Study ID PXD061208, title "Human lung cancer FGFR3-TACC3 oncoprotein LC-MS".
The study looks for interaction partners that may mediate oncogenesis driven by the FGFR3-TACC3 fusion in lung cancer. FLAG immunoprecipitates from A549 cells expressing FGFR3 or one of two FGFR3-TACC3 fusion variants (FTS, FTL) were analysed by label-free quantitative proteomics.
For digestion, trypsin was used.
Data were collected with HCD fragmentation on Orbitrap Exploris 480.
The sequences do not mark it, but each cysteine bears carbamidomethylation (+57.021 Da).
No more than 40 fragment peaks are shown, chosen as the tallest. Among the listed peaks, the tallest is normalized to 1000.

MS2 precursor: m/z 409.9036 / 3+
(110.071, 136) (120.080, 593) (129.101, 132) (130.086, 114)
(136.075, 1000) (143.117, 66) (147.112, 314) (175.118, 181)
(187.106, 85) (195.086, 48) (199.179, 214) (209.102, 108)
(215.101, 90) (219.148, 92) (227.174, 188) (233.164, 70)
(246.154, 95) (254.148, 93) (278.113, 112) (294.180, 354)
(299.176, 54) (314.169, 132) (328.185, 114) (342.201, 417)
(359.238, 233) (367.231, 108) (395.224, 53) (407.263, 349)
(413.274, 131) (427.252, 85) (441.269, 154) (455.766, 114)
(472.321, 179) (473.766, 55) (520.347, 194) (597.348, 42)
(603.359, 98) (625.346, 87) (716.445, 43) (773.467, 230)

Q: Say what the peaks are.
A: y1 (175.118), y2 (246.154), y3 (359.238), y4 (472.321), y5 (603.359), y6 (716.445), y7 (773.467), y8^2 (455.766), b6 (625.346), a2 (219.148), a6 (597.348), imm. H (110.071), imm. F (120.080)

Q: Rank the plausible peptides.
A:
#1 FVAHGLMILAR 0.99

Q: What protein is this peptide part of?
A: DNA topoisomerase 3-alpha (TOP3A, Q13472), residues 465 to 475.